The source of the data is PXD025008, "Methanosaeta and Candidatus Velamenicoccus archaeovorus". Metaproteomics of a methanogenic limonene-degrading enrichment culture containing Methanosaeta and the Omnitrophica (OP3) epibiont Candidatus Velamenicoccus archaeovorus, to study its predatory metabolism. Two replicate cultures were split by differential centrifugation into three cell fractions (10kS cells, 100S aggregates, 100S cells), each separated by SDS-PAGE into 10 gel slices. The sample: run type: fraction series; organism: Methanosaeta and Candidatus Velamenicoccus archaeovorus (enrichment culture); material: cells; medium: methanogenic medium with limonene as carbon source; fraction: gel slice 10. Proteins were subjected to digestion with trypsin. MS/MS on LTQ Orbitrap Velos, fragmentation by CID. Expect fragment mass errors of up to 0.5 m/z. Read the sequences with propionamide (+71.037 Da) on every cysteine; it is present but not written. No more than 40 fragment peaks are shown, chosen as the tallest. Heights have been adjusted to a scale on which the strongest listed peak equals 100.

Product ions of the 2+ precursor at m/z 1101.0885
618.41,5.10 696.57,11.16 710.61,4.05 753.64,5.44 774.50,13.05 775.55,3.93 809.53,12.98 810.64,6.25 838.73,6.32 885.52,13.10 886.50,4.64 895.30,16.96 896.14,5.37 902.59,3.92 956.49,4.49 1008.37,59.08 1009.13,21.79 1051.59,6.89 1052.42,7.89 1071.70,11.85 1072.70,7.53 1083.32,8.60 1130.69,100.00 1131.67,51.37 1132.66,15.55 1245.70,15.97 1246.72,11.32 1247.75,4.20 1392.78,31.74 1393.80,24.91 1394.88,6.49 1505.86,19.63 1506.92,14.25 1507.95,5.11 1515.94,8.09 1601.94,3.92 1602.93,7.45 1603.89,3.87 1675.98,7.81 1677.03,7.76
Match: VSPELGLIFDPMKGVVSEQR
Confidence in the match: 99%
Formula: C98H161N25O30S
Calculated monoisotopic mass: 2200.1562 Da
Precursor mass error: +2.8 ppm
Share of listed intensity explained: 82%
Bond coverage: 11 of 19
Neutral mass: 2200.162 Da
Matched peaks:
618.41,5.10(y5+) 696.57,11.16(b7+) 710.61,4.05(none) 753.64,5.44(y13++) 774.50,13.05(y7+) 775.55,3.93(y7+ isotope) 809.53,12.98(b8+) 810.64,6.25(b8+ isotope) 838.73,6.32(y15++) 885.52,13.10(y8-NH3+ or b17++) 886.50,4.64(none) 895.30,16.96(y16++) 896.14,5.37(none) 902.59,3.92(y8+) 956.49,4.49(b9+) 1008.37,59.08(y18++) 1009.13,21.79(none) 1051.59,6.89(y19++) 1052.42,7.89(none) 1071.70,11.85(b10+) 1072.70,7.53(b10+ isotope) 1083.32,8.60(none) 1130.69,100.00(y10+) 1131.67,51.37(y10+ isotope) 1132.66,15.55(none) 1245.70,15.97(y11+) 1246.72,11.32(y11+ isotope) 1247.75,4.20(none) 1392.78,31.74(y12+) 1393.80,24.91(y12+ isotope) 1394.88,6.49(none) 1505.86,19.63(y13+) 1506.92,14.25(y13+ isotope) 1507.95,5.11(none) 1515.94,8.09(none) 1601.94,3.92(y14-NH3+) 1602.93,7.45(none) 1603.89,3.87(none) 1675.98,7.81(y15+) 1677.03,7.76(y15+ isotope)